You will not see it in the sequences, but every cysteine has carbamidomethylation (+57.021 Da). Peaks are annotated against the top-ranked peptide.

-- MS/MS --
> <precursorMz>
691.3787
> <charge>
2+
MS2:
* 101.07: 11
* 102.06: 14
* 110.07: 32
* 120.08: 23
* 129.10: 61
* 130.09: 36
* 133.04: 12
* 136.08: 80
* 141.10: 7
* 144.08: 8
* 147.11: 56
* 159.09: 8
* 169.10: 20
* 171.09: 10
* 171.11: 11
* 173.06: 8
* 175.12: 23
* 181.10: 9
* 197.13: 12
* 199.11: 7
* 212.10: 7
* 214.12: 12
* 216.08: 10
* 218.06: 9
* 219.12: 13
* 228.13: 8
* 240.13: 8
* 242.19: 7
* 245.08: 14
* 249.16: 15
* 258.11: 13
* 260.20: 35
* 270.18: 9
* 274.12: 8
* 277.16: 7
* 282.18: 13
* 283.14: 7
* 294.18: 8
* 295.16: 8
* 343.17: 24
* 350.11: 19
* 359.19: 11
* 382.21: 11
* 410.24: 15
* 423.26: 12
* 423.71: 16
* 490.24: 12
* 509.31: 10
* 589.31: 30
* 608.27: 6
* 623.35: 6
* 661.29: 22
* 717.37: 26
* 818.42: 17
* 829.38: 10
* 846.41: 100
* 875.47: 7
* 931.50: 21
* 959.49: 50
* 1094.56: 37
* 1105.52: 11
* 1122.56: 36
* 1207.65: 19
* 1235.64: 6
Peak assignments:
- Imm-Q, 101.07
- Imm-E, 102.06
- Imm-F, 120.08
- y1-H2O, 129.10
- y1-NH3, 130.09
- Imm-Y, 136.08
- y1, 147.11
- internal-VQ, 228.13
- y2-H2O, 242.19
- internal-LY-CO, 249.16
- internal-QE, 258.11
- y2, 260.20
- internal-LY, 277.16
- b5 2+, 295.16
- b3, 343.17
- b6 2+, 359.19
- y3, 423.26
- b7 2+, 423.71
- b4, 490.24
- b5, 589.31
- b6, 717.37
- a7, 818.42
- b7-NH3, 829.38
- b7, 846.41
- a8, 931.50
- b8, 959.49
- a9, 1094.56
- b9-NH3, 1105.52
- b9, 1122.56
- y10-H2O, 1207.65
- b10, 1235.64
Best candidate: RADFVQELYLK
Certainty: 99%
Mods: none; Elemental formula: C64H100N16O18; Theoretical neutral mass: 1380.7402 Da; Cleavages seen: 8 of 10; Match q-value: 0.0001; Observed mass: 1380.743 Da; Residues whose order the peaks leave open: R1-D3

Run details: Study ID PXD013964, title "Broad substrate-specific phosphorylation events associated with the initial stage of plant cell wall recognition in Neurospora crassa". Taxon: Neurospora crassa. The sample: strain: FGSC 2489; genotype: wild type; medium: Vogel's salts, pre-grown on 2% sucrose; treatment: glucomannodextrins; dose: 2 mM; time: 2 minute. enzyme=trypsin. The instrument used was Q Exactive.